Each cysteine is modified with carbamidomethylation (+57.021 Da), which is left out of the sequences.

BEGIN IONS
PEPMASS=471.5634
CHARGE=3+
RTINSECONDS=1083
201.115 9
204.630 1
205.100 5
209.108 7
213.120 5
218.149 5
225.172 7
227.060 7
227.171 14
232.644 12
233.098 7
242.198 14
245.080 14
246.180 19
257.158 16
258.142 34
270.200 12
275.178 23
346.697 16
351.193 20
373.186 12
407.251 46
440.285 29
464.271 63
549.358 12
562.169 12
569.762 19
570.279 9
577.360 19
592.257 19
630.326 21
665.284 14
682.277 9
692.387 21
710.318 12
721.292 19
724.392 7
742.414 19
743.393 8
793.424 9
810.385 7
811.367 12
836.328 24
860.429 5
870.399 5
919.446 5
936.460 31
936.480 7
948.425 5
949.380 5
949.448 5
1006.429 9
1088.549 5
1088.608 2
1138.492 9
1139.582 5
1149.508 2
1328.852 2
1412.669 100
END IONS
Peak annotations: y5 = 592.26, y6 = 721.29, y7 = 836.33, y9 = 1006.43, b3 = 407.25, b4 = 464.27, b4^2 = 232.64, b5 = 577.36, b6 = 692.39, b6^2 = 346.70, b8 = 936.46, b10 = 1138.49, b10^2 = 569.76, y2-17 = 258.14, a2 = 242.20, a5 = 549.36, precursor = 1412.67
Peptide matches:
* RLHGLDEDSDQK: 0.99
Mods: none; Molecular formula: C57H93N19O23; Precursor mass error: -0.6 ppm; Explained intensity: 54%; Measured neutral mass: 1411.668 Da; Residues whose order the peaks leave open: R1-H3, S9-D10, Q11-K12

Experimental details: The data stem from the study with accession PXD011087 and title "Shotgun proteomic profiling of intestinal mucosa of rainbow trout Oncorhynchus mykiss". The origin of the sample is Oncorhynchus mykiss. Experimental condition: material: posterior intestinal mucosa; treatment: Yersinia ruckeri biotype 2 (A7959-11) bath exposure; time: 3 days post exposure; extract: FASP tryptic digest. enzyme=trypsin. The instrument used was TripleTOF 5600.